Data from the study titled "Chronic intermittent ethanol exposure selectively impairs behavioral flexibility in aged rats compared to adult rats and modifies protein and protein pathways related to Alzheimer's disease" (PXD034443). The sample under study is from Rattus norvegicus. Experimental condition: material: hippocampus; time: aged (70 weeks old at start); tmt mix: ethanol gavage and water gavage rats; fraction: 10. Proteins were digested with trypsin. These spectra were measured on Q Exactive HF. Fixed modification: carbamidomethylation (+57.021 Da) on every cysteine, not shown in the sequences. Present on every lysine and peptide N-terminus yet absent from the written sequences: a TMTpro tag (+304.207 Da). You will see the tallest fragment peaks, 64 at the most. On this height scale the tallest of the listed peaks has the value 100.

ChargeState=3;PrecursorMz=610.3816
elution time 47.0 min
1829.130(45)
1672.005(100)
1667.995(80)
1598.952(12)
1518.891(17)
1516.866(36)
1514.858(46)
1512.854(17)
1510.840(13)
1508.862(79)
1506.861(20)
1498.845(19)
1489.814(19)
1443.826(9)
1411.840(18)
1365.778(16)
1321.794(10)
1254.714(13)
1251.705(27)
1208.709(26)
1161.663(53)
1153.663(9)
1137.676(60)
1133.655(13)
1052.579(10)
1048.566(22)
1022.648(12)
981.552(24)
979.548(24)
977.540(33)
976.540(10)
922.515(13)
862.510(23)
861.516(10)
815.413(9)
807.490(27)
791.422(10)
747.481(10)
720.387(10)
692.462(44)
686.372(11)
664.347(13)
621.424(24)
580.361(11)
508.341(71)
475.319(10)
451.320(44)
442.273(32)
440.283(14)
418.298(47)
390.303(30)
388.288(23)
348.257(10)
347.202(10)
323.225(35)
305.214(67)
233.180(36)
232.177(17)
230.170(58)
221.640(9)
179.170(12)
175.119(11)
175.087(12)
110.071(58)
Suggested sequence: IGKN[Deamidated]DAIGK (confident, 99%)
Molecular formula: C63[13C]21H144N14[15N]6O23 | Monoisotopic mass: 1828.1240 Da | Explained intensity: 33% | Cleavages seen: 8 of 8 | From protein: Synaptotagmin-1 (Syt1, P21707) | Residues: 367-375 | Protein's organism: Rattus norvegicus | Neutral mass: 1828.123 Da | Residues whose order the peaks leave open: none
Fragment annotation:
451.320  y1+
508.341  y2+
621.424  y3+
692.462  y4+
807.490  y5+
922.515  y6+
1411.840  y8+
418.298  b1+
475.319  b2+
1022.648  b4+
1137.676  b5+
1208.709  b6+
1321.794  b7+
390.303  a1+
1829.130  prec+
720.387  internal GKN[Deamidated]D
305.214  tag ion